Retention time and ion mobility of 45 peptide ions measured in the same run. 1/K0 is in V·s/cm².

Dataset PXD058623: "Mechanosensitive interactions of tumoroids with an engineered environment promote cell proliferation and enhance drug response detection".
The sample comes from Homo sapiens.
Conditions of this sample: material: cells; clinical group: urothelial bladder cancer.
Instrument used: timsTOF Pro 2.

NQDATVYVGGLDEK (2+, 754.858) RT 21.3 min; 1/K0 = 0.944
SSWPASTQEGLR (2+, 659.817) RT 19.1 min; 1/K0 = 0.901
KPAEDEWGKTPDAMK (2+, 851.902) RT 12.8 min; 1/K0 = 1.026
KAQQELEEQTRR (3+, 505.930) RT 6.5 min; 1/K0 = 0.761
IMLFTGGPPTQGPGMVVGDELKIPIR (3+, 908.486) RT 39.8 min; 1/K0 = 1.050
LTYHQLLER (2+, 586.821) RT 20.2 min; 1/K0 = 0.896
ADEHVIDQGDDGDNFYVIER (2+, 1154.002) RT 27.1 min; 1/K0 = 1.172
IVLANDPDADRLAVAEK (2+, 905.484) RT 23.0 min; 1/K0 = 1.091
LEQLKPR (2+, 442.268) RT 8.3 min; 1/K0 = 0.795
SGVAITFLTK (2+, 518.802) RT 31.5 min; 1/K0 = 0.819
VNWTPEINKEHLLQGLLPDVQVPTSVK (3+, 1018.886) RT 37.8 min; 1/K0 = 1.132
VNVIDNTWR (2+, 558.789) RT 23.6 min; 1/K0 = 0.845
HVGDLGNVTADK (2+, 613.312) RT 11.7 min; 1/K0 = 0.884
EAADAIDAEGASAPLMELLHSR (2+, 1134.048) RT 38.5 min; 1/K0 = 1.207
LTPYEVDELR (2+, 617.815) RT 25.6 min; 1/K0 = 0.900
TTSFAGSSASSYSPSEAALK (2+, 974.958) RT 21.9 min; 1/K0 = 1.116
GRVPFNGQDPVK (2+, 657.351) RT 14.2 min; 1/K0 = 0.917
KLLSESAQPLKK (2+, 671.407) RT 10.4 min; 1/K0 = 0.948
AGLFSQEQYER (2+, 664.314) RT 21.9 min; 1/K0 = 0.923
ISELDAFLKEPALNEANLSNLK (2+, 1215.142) RT 37.5 min; 1/K0 = 1.238
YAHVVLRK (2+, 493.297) RT 8.1 min; 1/K0 = 0.819
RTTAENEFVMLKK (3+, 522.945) RT 17.0 min; 1/K0 = 0.793
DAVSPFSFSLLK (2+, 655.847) RT 40.9 min; 1/K0 = 0.906
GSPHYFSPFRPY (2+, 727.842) RT 27.9 min; 1/K0 = 0.963
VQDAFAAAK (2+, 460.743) RT 12.7 min; 1/K0 = 0.768
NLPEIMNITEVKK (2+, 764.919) RT 30.2 min; 1/K0 = 1.007
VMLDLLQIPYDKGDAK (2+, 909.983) RT 36.2 min; 1/K0 = 1.142
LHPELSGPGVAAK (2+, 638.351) RT 14.4 min; 1/K0 = 0.902
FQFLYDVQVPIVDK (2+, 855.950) RT 40.4 min; 1/K0 = 1.062
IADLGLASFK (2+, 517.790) RT 31.3 min; 1/K0 = 0.818
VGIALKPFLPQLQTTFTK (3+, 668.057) RT 38.1 min; 1/K0 = 0.817
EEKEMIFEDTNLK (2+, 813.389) RT 24.0 min; 1/K0 = 1.002
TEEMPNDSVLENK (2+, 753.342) RT 18.7 min; 1/K0 = 0.970
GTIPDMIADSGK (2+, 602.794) RT 25.4 min; 1/K0 = 0.874
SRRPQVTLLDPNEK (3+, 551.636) RT 15.3 min; 1/K0 = 0.811
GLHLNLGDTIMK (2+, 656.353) RT 29.5 min; 1/K0 = 0.965
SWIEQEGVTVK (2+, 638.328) RT 24.2 min; 1/K0 = 0.903
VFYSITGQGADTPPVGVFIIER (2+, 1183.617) RT 41.1 min; 1/K0 = 1.236
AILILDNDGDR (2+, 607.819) RT 27.9 min; 1/K0 = 0.901
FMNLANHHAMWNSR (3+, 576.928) RT 20.5 min; 1/K0 = 0.871
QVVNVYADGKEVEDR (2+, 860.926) RT 16.2 min; 1/K0 = 1.060
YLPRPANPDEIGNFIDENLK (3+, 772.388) RT 35.3 min; 1/K0 = 0.897
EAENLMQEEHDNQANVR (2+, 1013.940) RT 13.7 min; 1/K0 = 1.106
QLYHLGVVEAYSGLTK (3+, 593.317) RT 30.7 min; 1/K0 = 0.863
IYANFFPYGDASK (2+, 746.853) RT 33.0 min; 1/K0 = 0.976